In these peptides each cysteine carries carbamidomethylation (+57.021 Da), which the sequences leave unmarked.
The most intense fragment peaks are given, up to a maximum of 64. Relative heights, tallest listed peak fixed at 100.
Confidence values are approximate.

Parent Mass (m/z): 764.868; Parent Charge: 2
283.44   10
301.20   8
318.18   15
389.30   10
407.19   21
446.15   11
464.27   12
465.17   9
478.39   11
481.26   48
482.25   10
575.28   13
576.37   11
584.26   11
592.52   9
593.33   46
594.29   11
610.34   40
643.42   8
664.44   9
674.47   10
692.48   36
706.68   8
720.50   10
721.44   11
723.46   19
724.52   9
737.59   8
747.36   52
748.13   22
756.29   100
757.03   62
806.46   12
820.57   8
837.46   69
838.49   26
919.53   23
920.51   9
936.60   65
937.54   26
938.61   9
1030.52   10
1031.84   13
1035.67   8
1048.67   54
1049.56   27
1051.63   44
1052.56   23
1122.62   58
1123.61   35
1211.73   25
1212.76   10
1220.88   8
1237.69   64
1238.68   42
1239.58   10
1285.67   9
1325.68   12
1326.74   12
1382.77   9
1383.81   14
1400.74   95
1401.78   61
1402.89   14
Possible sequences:
1. KYDADVNLEYNGK (very high, 99%)
Mods: none | Monoisotopic mass: 1527.7205 Da | Share of listed intensity explained: 79% | Cleavages seen: 12 of 12 | From protein: Phosphocarrier protein HPr (ptsH, P08877) | Protein's organism: Bacillus subtilis | Termini: one end was not made by the enzyme
Interpreted peaks:
756.29 → prec-H2O++
1400.74 → y12
837.46 → y7
936.60 → y8
1237.69 → y11
1401.78 → y12 isotope
1122.62 → y10
1048.67 → b9
481.26 → y4
593.33 → b5
1051.63 → y9
1238.68 → y11 isotope
610.34 → y5
692.48 → b6
1123.61 → y10 isotope
1049.56 → b9 isotope
838.49 → y7 isotope
937.54 → y8 isotope
1211.73 → b10
919.53 → b8
1052.56 → y9 isotope
407.19 → b3
723.46 → y6
318.18 → y3
575.28 → b5-H2O
1326.74 → b11 isotope
806.46 → b7
1325.68 → b11
464.27 → y4-NH3
594.29 → b5 isotope
478.39 → b4
389.30 → b3-H2O
1030.52 → b9-H2O
1212.76 → b10 isotope
482.25 → y4 isotope
674.47 → b6-H2O
724.52 → y6 isotope
1382.77 → b12
920.51 → b8 isotope
664.44 → a6
301.20 → y3-NH3

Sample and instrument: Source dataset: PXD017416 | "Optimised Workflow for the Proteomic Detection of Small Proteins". Organism: Bacillus subtilis subsp. subtilis str. 168. The sample: strain: 168 trp+; material: cells; extract: trypsin digest; method: LTQ Orbitrap Elite, CID. Proteolysis was carried out with trypsin. Precursor fragmentation: CID. The fragment scans are low resolution (about ±0.5 m/z).